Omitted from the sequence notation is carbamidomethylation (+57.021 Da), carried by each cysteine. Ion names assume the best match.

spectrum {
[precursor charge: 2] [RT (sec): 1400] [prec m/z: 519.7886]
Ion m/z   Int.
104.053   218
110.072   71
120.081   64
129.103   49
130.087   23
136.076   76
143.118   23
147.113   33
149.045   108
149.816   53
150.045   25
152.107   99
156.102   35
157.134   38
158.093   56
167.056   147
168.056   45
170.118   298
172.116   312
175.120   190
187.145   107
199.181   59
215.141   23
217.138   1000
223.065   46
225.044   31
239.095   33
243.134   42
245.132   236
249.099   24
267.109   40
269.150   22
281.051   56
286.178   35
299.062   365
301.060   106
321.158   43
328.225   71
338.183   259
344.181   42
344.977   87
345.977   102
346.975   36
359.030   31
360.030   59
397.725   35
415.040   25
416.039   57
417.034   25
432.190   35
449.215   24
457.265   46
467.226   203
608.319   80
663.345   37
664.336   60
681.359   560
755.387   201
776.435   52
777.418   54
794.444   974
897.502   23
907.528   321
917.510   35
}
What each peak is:
175.120  y1+
338.183  y2+
467.226  y3+
681.359  y4+
794.444  y5+
397.725  y5++
907.528  y6+
245.132  b2+
158.093  y1-NH3+
321.158  y2-NH3+
449.215  y3-H2O+
663.345  y4-H2O+
664.336  y4-NH3+
776.435  y5-H2O+
777.418  y5-NH3+
217.138  a2+
328.225  int IK(+86.04)
344.181  int K(+86.04)E
457.265  int IK(+86.04)E
104.053  M immonium
136.076  Y immonium
Potential peptides:
1) MIIK(+86.04)EYR [very likely, 85%]
2) MLLK(+86.04)EYR [long shot, 5%]
I/L variants: identical fragment masses.
Elemental formula: C47H79N11O13S; Monoisotopic mass: 1037.5580 Da; Bond coverage: 6 of 6; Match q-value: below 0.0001; Measured neutral mass: 1037.563 Da

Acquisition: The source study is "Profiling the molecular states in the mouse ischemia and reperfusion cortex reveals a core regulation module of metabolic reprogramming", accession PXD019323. This sample is of Mus musculus origin. The proteins had been digested by trypsin. Precursors were fragmented using HCD; instrument: Q Exactive Plus.